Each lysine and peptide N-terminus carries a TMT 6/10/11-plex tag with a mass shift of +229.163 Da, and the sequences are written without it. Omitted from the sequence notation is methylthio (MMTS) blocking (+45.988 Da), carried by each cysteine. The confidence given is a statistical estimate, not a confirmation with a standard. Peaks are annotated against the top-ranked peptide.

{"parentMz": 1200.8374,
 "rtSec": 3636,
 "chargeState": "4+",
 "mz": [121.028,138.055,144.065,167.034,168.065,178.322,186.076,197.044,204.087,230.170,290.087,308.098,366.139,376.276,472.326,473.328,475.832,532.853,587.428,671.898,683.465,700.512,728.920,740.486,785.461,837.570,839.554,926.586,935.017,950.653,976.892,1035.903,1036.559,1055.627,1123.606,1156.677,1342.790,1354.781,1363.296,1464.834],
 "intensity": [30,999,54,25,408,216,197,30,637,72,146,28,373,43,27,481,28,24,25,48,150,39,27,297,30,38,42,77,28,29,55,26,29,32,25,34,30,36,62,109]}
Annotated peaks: none
Best candidate: unknown
Observed mass: 4799.320 Da

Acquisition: Organism: Mus musculus. Recorded for this sample: strain: C57BL/6J; material: quadriceps muscle; extract: TiO2 phosphopeptide enrichment (acetyl-lysine flow-through); sex: male; mixed groups: young, aged, aged + Corylin, pooled reference. The protein sample was treated with trypsin for digestion. MS instrument: Orbitrap Fusion Lumos.